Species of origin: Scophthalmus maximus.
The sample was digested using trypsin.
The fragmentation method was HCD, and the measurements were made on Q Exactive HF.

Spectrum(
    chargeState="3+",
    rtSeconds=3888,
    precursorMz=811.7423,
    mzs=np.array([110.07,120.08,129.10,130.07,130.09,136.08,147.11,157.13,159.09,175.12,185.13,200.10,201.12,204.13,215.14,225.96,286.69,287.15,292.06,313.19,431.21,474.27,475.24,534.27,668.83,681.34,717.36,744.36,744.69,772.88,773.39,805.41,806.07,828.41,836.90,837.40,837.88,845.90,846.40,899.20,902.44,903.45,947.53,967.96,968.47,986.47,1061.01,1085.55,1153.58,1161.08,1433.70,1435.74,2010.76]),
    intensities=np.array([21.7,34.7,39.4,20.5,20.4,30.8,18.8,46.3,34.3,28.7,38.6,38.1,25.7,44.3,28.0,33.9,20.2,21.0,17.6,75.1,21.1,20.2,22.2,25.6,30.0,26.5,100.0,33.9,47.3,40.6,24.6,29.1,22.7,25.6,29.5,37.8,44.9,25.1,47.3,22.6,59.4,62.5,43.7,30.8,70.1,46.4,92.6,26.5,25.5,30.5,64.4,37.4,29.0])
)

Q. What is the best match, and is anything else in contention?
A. IAQWMIQEPHNVGTFFGC[Carbamidomethyl]IGK
Confidence: fairly high

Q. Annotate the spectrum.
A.
y1: 147.11
y2: 204.13
y5: 534.27
y6: 681.34
y7: 828.41
y9: 986.47
y10: 1085.55
y12++: 668.83
y13: 1433.70
y13++: 717.36
y15++: 845.90
y16++: 902.44
y17++: 967.96
y18++: 1061.01
b2: 185.13
b3: 313.19
y1-H2O: 129.10
y1-NH3: 130.09
y9-H2O: 968.47
y14-H2O++: 772.88
y15-H2O++: 836.90
y15-NH3++: 837.40
b13-NH3++: 744.36
a2: 157.13
parent-NH3+++: 806.07
internal AQ: 200.10
imm(H): 110.07
imm(F): 120.08
imm(W): 159.09
y15++ M+1: 846.40

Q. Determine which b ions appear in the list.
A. b2 and b3.

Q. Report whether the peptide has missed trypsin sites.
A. Count: 0.

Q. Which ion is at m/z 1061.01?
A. m/z 1061.01 = y18++; the last 18 residues (WMIQEPHNVGTFFGCIGK), charge 2+.

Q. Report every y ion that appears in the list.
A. y1, y2, y5, y6, y7, y9, y10, y12, y13, y15, y16, y17 and y18.